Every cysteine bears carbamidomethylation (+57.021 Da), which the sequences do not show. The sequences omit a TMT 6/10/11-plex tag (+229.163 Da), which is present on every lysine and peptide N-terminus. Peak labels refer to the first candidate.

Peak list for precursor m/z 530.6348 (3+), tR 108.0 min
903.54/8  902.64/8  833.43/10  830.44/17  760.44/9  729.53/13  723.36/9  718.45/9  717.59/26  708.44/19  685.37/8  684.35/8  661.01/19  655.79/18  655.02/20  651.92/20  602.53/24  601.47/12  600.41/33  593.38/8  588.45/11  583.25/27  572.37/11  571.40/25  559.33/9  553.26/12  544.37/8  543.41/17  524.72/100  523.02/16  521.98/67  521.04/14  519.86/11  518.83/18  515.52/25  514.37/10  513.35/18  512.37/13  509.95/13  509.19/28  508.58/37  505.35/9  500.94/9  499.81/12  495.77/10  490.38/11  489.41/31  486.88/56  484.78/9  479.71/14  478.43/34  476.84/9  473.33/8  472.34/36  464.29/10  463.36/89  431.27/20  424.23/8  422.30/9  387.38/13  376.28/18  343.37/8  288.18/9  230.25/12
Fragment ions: 288.18 is y2+ +LR | 387.38 is y3+ +V | 543.41 is y5+ +GV | 600.41 is y6+ +G | 729.53 is y7+ +E | 830.44 is y8+ +T | 343.37 is b1+ +L | 760.44 is b5+ | 431.27 is b6++ +T | 495.77 is b7++ +E | 602.53 is b10++ +GGV | 651.92 is b11++ +V | 708.44 is b12++ +L | 486.88 is b7-H2O++ | 593.38 is b10-H2O++ | 544.37 is y5+ M+1 | 601.47 is y6+ M+1
Sequences that fit:
#1 LQSAMTEGGVVLR | near certain
PTMs: only the fixed ones; Theoretical neutral mass: 1588.8810 Da; Precursor error: +1.0 ppm; Share of listed intensity explained: 24%; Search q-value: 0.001

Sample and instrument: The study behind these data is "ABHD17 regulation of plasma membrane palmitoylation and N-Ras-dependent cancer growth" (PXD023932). Sample organism: Homo sapiens. Sample conditions: strain: OCI-AML3; material: cells. The peptides result from digestion with trypsin. The fragmentation method was CID. MS2 resolution: low (0.5 m/z tolerance).